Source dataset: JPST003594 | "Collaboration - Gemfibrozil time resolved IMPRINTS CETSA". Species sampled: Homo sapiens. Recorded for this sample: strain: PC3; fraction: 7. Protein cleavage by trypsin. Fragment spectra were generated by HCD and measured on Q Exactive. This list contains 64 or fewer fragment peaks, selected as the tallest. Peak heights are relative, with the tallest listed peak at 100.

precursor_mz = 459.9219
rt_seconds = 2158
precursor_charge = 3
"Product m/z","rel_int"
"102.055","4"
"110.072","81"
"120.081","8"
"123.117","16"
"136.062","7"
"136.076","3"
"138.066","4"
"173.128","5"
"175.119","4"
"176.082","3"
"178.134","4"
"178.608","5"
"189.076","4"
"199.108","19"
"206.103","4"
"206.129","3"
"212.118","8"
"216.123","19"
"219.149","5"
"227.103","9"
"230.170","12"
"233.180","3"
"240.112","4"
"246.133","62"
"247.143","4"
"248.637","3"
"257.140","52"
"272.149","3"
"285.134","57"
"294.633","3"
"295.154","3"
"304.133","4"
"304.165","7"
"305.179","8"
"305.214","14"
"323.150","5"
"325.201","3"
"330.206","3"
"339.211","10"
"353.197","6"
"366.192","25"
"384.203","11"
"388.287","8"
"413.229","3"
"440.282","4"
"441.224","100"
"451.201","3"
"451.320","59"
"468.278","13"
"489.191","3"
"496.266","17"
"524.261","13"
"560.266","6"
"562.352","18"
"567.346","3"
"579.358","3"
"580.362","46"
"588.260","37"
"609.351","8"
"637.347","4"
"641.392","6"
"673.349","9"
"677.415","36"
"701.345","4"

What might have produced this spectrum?
HFVGM[Oxidation]LPEK[TMTpro]
Conf.: 0.99
Alternative assignments: none in contention

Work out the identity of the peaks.
Imm-E (102.055) | Imm-H (110.072) | Imm-F (120.081) | internal PE-CO (199.108) | internal FV-CO (219.149) | internal PE (227.103) | internal FV (247.143) | a2 (257.140) | b2 (285.134) | b5++ (294.633) | internal VGM[Oxidation] (304.133) | internal FVG (304.165) | tag ion (305.214) | y3-H2O++ (330.206) | y3++ (339.211) | b3-H2O (366.192) | b3 (384.203) | a4 (413.229) | b4 (441.224) | internal FVGM[Oxidation] (451.201) | y1 (451.320) | b5-CH4SO (524.261) | a5 (560.266) | y2-H2O (562.352) | y2 (580.362) | b5 (588.260) | b6-CH4SO (637.347) | a6 (673.349) | y3 (677.415) | b6 (701.345)

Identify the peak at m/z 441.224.
The ion b4 gives the peak at m/z 441.224; it corresponds to the first 4 residues (HFVG), charge 1+.